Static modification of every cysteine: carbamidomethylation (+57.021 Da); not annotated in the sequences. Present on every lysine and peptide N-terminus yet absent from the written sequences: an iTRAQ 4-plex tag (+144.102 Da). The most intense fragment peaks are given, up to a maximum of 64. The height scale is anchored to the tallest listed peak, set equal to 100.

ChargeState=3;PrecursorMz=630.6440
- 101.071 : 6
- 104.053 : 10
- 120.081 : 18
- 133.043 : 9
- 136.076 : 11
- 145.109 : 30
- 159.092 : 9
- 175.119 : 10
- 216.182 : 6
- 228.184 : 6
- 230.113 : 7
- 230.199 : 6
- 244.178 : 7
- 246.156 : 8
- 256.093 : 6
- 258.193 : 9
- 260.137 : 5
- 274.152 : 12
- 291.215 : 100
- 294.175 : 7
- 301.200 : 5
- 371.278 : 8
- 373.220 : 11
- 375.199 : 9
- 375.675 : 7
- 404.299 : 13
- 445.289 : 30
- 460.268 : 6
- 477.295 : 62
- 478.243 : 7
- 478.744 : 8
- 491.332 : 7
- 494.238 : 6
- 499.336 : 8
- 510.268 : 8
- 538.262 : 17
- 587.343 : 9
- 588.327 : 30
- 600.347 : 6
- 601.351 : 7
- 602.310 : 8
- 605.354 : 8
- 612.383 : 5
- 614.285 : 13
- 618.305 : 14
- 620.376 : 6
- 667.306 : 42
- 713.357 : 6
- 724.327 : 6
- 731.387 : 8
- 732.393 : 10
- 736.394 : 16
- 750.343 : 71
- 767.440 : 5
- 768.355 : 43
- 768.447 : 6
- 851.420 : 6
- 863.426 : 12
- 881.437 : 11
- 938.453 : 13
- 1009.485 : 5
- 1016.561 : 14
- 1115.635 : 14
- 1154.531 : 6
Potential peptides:
1. ETYETLASDMQWK: confident, 99%
Modifications: only the fixed ones | Molecular formula: C78[13C]6H128N18[15N]2O27S | Calculated monoisotopic mass: 1888.9120 Da | Mass error: -1.0 ppm | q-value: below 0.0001 | Organism: Mus musculus | Observed mass: 1888.910 Da | Order not fixed by the main ion series: none
Peak assignments: immonium Q (101.071) | immonium M (104.053) | immonium Y (136.076) | intact tag (145.109) | immonium W (159.092) | a(1) (246.156) | b(1) (274.152) | y(1) (291.215) | b(2) (375.199) | y(2)-NH3 (460.268) | y(2) (477.295) | a(3) (510.268) | b(3) (538.262) | y(3)-H2O (587.343) | y(3)-NH3 (588.327) | y(3) (605.354) | b(4) (667.306) | y(4) (736.394) | b(5)-H2O (750.343) | b(5) (768.355) | y(5) (851.420) | b(6)-H2O (863.426) | b(6) (881.437) | y(6) (938.453) | y(7) (1009.485) | b(9) (1154.531)

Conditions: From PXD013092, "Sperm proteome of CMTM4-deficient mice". The biological material was derived from Mus musculus. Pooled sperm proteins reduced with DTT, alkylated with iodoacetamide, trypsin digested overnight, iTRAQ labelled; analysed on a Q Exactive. Experimental condition: material: sperm; itraq mix: Cmtm4 knockout and wild type. Enzyme used for proteolysis: trypsin. Acquisition instrument: Q Exactive.